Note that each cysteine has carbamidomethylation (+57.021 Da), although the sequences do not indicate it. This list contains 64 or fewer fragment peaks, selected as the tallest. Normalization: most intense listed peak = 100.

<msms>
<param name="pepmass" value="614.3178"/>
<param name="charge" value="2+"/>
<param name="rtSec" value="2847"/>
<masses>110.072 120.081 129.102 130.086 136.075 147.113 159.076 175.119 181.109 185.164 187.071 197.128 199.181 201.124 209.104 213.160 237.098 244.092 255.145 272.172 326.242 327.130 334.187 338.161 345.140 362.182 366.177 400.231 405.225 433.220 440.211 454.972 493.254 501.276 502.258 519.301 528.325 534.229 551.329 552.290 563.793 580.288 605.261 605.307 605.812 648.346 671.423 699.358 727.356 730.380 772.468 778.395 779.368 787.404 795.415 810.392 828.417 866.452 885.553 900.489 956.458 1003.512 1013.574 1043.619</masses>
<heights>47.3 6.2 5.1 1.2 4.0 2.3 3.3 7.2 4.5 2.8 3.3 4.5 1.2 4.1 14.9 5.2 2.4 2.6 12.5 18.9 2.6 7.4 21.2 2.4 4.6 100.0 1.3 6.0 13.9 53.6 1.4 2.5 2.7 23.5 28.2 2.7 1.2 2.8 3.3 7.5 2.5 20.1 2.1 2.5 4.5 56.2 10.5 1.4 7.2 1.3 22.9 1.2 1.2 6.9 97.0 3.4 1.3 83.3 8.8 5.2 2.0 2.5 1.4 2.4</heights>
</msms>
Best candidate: [Gln->pyro-Glu]-QIHAFFTQPR (very high)
Chemical formula: C58H82N16O14; Mass error: +1.1 ppm; Intensity explained: 82%; Cleavages seen: 8 of 9; Species: Homo sapiens; Order taken from the database: Q1-I2
Peak identities:
175.119 y1
272.172 y2
400.231 y3
501.276 y4
648.346 y5
795.415 y6
866.452 y7
1003.512 y8
502.258 y8++
362.182 b3
433.220 b4
580.288 b5
727.356 b6
956.458 b8
255.145 y2-NH3
778.395 y6-NH3
493.254 y8-H2O++
810.392 b7-H2O
197.128 a2
334.187 a3
405.225 a4
552.290 a5
699.358 a6
605.307 precursor-H2O++
181.109 int HA-CO
209.104 int HA
110.072 imm. H
120.081 imm. F

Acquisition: organism=Homo sapiens. MS/MS fragmentation: HCD.